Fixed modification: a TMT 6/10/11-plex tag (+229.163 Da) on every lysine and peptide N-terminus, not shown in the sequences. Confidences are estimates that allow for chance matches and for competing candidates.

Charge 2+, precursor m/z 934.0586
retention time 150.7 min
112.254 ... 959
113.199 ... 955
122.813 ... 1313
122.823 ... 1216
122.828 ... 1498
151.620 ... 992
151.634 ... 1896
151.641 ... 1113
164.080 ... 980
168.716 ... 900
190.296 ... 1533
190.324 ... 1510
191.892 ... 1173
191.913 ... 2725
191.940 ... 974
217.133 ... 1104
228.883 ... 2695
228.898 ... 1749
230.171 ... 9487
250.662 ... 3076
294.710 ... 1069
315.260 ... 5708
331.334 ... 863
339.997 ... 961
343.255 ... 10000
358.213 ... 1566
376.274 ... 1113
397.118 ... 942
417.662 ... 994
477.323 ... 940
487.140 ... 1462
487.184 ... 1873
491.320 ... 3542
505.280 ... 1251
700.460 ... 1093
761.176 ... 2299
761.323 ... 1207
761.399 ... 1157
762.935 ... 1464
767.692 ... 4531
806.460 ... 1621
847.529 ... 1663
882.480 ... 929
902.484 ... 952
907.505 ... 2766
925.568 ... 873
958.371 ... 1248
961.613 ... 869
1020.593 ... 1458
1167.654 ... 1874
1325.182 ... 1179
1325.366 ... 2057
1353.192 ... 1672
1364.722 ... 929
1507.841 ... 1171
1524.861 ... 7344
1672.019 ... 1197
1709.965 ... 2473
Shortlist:
- IPFLFLTNNTTK - firm
Modifications: only the fixed ones; Share of listed intensity explained: 44%; Measured neutral mass: 1866.103 Da; Residues the ladder does not order: P2-L4, N8-T10
Peak assignments:
112.254 ... 959 = ?
113.199 ... 955 = ?
122.813 ... 1313 = ?
122.823 ... 1216 = ?
122.828 ... 1498 = ?
151.620 ... 992 = ?
151.634 ... 1896 = ?
151.641 ... 1113 = ?
164.080 ... 980 = ?
168.716 ... 900 = ?
190.296 ... 1533 = ?
190.324 ... 1510 = ?
191.892 ... 1173 = ?
191.913 ... 2725 = ?
191.940 ... 974 = ?
217.133 ... 1104 = ?
228.883 ... 2695 = ?
228.898 ... 1749 = ?
230.171 ... 9487 = tag ion
250.662 ... 3076 = ?
294.710 ... 1069 = ?
315.260 ... 5708 = a1
331.334 ... 863 = ?
339.997 ... 961 = ?
343.255 ... 10000 = b1
358.213 ... 1566 = int PFL
376.274 ... 1113 = y1
397.118 ... 942 = ?
417.662 ... 994 = ?
477.323 ... 940 = y2
487.140 ... 1462 = ?
487.184 ... 1873 = ?
491.320 ... 3542 = ?
505.280 ... 1251 = int PFLF
700.460 ... 1093 = b4
761.176 ... 2299 = ?
761.323 ... 1207 = ?
761.399 ... 1157 = ?
762.935 ... 1464 = y11^2
767.692 ... 4531 = ?
806.460 ... 1621 = y5
847.529 ... 1663 = b5
882.480 ... 929 = ?
902.484 ... 952 = ?
907.505 ... 2766 = y6
925.568 ... 873 = ?
958.371 ... 1248 = ?
961.613 ... 869 = ?
1020.593 ... 1458 = y7
1167.654 ... 1874 = y8
1325.182 ... 1179 = ?
1325.366 ... 2057 = ?
1353.192 ... 1672 = ?
1364.722 ... 929 = ?
1507.841 ... 1171 = y11-NH3
1524.861 ... 7344 = y11
1672.019 ... 1197 = ?
1709.965 ... 2473 = ?

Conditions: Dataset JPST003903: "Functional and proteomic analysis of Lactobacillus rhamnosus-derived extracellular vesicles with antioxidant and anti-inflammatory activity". Taxonomy: Lacticaseibacillus rhamnosus. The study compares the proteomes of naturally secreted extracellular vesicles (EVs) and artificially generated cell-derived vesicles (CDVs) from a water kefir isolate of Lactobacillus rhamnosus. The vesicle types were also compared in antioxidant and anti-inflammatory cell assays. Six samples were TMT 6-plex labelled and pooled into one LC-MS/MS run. Sample conditions: strain: BS-Pro-8 (KCTC 15876BP); material: bacterial vesicles (extracellular vesicles and cell-derived vesicles, pooled); method: TMT 6-plex, nano-LC C18, Orbitrap Exploris 480; tmt channels: extracellular vesicles and cell-derived vesicles. Proteolysis: trypsin. The spectra were recorded with HCD fragmentation.